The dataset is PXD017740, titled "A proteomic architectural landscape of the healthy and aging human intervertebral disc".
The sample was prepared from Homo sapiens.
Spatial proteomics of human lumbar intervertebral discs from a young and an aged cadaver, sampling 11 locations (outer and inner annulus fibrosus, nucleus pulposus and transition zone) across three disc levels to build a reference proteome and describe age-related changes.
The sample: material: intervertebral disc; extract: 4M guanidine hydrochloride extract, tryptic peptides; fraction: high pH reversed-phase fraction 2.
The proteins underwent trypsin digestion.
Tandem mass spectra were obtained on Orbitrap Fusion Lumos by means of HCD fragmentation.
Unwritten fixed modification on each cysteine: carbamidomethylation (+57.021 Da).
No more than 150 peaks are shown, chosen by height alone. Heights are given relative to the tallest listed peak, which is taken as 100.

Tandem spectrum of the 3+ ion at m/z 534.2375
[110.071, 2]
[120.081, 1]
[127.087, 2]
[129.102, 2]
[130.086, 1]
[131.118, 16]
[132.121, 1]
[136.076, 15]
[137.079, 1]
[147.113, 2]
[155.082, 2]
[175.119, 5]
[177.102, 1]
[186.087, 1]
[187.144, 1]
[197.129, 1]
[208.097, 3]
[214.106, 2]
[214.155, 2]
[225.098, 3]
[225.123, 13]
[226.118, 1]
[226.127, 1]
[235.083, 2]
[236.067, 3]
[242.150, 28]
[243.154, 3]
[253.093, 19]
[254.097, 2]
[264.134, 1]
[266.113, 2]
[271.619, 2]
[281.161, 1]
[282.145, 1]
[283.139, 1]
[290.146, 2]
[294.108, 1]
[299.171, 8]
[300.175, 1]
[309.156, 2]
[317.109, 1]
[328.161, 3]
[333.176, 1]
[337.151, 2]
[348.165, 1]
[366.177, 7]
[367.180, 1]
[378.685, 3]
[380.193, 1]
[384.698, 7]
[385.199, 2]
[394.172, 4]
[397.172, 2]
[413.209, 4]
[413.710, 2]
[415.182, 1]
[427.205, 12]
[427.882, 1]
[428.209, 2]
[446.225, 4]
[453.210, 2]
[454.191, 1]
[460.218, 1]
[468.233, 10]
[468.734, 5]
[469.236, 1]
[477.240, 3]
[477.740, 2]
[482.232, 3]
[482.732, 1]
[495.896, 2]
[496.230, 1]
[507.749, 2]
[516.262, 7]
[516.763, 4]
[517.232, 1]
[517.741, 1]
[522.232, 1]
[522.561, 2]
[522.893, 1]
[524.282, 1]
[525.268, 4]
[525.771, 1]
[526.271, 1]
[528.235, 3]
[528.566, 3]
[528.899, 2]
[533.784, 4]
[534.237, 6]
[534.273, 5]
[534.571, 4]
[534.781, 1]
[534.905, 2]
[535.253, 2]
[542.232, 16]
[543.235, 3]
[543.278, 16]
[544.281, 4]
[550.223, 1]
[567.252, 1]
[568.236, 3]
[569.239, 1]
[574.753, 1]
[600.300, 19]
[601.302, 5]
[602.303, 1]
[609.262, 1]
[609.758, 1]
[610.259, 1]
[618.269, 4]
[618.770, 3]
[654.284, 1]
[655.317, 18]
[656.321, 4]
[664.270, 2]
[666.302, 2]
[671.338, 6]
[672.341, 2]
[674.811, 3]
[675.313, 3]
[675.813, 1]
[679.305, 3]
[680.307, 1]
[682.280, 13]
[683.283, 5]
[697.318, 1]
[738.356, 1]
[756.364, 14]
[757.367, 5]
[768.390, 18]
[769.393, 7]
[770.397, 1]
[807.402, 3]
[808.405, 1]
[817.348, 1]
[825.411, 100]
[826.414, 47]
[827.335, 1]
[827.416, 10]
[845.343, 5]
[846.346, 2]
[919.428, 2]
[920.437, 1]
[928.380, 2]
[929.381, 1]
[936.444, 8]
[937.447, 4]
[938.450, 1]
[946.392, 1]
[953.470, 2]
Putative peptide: DHLSDNYTLDHDR
Match probability: 99%
Modifications: none; Chemical formula: C66H97N21O26; Error: -0.4 ppm; Explained intensity: 34%; Bond coverage: 12 of 12; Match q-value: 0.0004; Protein match: Hyaluronan and proteoglycan link protein 1 (HAPLN1, P10915); Residues: 16-28; Taxon: Homo sapiens; Neutral mass: 1599.691 Da; Cleavage: one end was not made by the enzyme
Assignments:
imm(H)	110.071
imm(Y)	136.076
imm(Y) iso1	137.079
y1+	175.119
y3++	214.106
a2+	225.098
b2-H2O+	235.083
b2+	253.093
b2+ iso1	254.097
y4++	271.619
y2+	290.146
internal SDN	317.109
y5++	328.161
b3-H2O+	348.165
b3+	366.177
b3+ iso1	367.180
y6++	378.685
y3+	427.205
y3+ iso1	428.209
b4+	453.210
y7++	460.218
y12+++	495.896
y12+++ iso1	496.230
precursor-H2O+++	528.235
precursor-NH3+++	528.566
precursor-NH3+++ iso1	528.899
precursor+++	534.237
precursor+++ iso1	534.571
precursor+++ iso2	534.905
y4+	542.232
y4+ iso1	543.235
b5-H2O+	550.223
b5+	568.236
b5+ iso1	569.239
y9++	574.753
y10-H2O++	609.262
y10-NH3++	609.758
y10-NH3++ iso1	610.259
y10++	618.269
y10++ iso1	618.770
a6+	654.284
y5+	655.317
y5+ iso1	656.321
b6-H2O+	664.270
y11-NH3++	666.302
y11++	674.811
y11++ iso1	675.313
y11++ iso2	675.813
b6+	682.280
b6+ iso1	683.283
y6-H2O+	738.356
y6+	756.364
y6+ iso1	757.367
a7+	817.348
b7-H2O+	827.335
b7+	845.343
b7+ iso1	846.346
y7+	919.428
y7+ iso1	920.437
b8-H2O+	928.380
b8-H2O+ iso1	929.381
b8+	946.392